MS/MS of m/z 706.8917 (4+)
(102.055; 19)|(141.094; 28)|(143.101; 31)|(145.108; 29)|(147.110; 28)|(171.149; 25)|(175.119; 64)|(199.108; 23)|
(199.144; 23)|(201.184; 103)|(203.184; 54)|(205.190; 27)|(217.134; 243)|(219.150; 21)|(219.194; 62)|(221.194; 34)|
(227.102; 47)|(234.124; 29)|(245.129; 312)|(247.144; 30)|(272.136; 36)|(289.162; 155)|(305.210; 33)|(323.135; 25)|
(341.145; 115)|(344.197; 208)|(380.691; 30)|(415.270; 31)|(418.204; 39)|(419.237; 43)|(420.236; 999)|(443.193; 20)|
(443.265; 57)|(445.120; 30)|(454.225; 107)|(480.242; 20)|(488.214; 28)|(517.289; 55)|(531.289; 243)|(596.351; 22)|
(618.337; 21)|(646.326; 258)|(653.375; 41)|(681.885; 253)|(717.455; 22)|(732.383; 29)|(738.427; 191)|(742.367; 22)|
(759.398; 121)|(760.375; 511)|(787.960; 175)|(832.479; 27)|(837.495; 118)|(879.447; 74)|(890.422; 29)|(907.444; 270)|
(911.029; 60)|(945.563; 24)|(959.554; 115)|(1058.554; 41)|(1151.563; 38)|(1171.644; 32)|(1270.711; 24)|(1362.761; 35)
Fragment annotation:
* 175.119 = y(1)
* 289.162 = y(2)
* 418.204 = y(3)
* 531.289 = y(4)
* 759.398 = y(6)
* 596.351 = y(7) 2+
* 653.375 = y(8) 2+
* 1362.761 = y(9)
* 681.885 = y(9) 2+
* 738.427 = y(10) 2+
* 787.960 = y(11) 2+
* 837.495 = y(12) 2+
* 911.029 = y(13) 2+
* 959.554 = y(14) 2+
* 420.236 = b(1)
* 517.289 = b(2)
* 760.375 = b(4)
* 907.444 = b(5)
* 1151.563 = b(7)
* 272.136 = y(2)-NH3
* 742.367 = b(4)-H2O
* 890.422 = b(5)-NH3
* 618.337 = a(3)
* 732.383 = a(4)
* 879.447 = a(5)
* 171.149 = internal-VV-CO
* 199.108 = internal-PE-CO
* 199.144 = internal-VV
* 217.134 = internal-FP-CO
* 219.150 = internal-FV-CO
* 227.102 = internal-PE
* 245.129 = internal-FP
* 247.144 = internal-FV
* 323.135 = internal-PEN-H2O
* 341.145 = internal-PEN
* 344.197 = internal-PFV
* 443.265 = internal-PFVV
* 488.214 = internal-PENF
* 717.455 = internal-LGNK[+304.2054]
* 102.055 = imm(E)
* 305.210 = tag ion
Rank 1: [+304.2054]-DPENFPFVVLGNK[+304.2054]IDLENR (99%)
PTMs: an iTRAQ 8-plex tag on the N-terminus and an iTRAQ 8-plex tag on K13
Formula: C114[13C]14H202N32[15N]2O37
Error: -0.1 ppm
Cleavages seen: 16 of 18
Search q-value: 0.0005
Neutral mass: 2823.538 Da
Residues whose order the peaks leave open: E3-N4, I14-D15

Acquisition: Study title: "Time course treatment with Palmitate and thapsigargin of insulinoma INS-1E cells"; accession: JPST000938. Source species: Rattus rattus. Sample details: material: INS-1E insulinoma cells; strain: INS-1E. Protease: trypsin. Spectra were acquired by HCD fragmentation; the instrument was LTQ Orbitrap Velos.